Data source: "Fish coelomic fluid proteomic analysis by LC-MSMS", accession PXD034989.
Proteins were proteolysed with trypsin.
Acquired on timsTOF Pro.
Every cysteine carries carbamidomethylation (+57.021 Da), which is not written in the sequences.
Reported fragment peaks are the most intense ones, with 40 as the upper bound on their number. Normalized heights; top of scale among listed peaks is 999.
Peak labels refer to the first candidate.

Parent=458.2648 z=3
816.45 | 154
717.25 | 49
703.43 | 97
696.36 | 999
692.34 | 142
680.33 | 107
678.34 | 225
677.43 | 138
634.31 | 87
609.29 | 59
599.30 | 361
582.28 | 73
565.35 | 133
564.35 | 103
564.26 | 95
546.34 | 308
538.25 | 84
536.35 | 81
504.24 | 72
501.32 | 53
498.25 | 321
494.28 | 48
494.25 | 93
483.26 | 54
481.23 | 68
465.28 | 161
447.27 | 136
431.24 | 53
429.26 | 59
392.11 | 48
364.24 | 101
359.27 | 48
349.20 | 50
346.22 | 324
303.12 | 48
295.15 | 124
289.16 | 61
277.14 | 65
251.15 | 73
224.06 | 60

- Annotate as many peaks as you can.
  b2: 251.15
y2-NH3: 295.15
b3-H2O: 346.22
b3: 364.24
b4-H2O: 447.27
b4: 465.28
y3-NH3: 481.23
y3: 498.25
b5-H2O: 546.34
b5: 564.35
y4-NH3: 582.28
y4: 599.30
b6: 677.43
y5-H2O: 678.34
y5: 696.36

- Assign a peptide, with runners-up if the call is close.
  HLLTVIPTWHR
Match probability: 99%

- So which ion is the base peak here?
  You are looking at y5 at m/z 696.36, which corresponds to the last 5 residues (PTWHR), charge 1+.

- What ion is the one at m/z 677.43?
  m/z: 677.43 | Ion: b6 | Description: the first 6 residues (HLLTVI), charge 1+

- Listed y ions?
  y3, y4 and y5.